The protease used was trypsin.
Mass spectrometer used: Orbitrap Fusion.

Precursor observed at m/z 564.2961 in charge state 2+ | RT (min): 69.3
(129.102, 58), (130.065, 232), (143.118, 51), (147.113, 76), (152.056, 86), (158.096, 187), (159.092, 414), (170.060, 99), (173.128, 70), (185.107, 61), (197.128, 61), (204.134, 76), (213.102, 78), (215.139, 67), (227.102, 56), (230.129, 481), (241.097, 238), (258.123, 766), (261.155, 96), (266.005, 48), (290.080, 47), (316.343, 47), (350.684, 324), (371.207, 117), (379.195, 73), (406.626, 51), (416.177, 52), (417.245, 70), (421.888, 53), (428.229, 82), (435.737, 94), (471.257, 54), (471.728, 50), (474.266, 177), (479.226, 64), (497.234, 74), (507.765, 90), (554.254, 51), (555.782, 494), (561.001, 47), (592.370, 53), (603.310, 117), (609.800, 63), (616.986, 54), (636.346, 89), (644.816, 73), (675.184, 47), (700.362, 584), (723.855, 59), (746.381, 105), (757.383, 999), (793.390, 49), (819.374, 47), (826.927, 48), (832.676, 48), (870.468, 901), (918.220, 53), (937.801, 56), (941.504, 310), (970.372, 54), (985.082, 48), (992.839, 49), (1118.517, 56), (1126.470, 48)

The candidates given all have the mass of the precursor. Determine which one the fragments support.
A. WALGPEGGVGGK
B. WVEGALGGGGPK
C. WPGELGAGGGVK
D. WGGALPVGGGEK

A, namely WALGPEGGVGGK. The counts of b and y ions that match are 17 for A, 3 for B, 4 for C and 3 for D.

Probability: 99%
Annotation:
147.11 y1
204.13 y2
261.16 y3
417.25 y5
474.27 y6
603.31 y7
700.36 y8
350.68 y8(2+)
757.38 y9
379.20 y9(2+)
870.47 y10
435.74 y10(2+)
941.50 y11
471.26 y11(2+)
258.12 b2
371.21 b3
428.23 b4
129.10 y1-H2O
230.13 a2
555.78 parent-NH3(2+)
227.10 internal PE
497.23 internal PEGGVG
159.09 immonium W